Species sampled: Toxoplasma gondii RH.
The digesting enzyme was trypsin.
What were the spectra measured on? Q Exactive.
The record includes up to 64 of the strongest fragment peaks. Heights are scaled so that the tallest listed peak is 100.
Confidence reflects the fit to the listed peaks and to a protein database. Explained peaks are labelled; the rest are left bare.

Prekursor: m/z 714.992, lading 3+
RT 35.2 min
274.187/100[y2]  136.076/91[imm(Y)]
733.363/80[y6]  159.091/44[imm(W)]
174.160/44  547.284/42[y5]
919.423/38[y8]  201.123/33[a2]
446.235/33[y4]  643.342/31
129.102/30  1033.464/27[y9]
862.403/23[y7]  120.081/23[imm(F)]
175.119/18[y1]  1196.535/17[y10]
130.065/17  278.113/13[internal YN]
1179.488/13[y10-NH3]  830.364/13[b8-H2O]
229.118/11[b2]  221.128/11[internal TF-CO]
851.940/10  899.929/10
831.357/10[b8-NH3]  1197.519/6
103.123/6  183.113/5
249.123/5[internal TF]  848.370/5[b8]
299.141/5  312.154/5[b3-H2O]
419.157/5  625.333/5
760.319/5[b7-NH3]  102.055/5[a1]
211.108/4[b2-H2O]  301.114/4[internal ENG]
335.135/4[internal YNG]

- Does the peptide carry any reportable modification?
  No, none.

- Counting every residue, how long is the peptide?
  19 residues long.

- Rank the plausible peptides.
    EVTFENGAVYNGEWTGDVR, confident, 99%

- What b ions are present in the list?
  b2 and b8.

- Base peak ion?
  For m/z 274.187, the assignment is y2: the last 2 residues (VR), charge 1+.

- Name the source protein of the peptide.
  MORN repeat protein, putative (BN1205_006190, B6KGM6), residues 40 to 58.

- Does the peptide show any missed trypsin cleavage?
  No, none.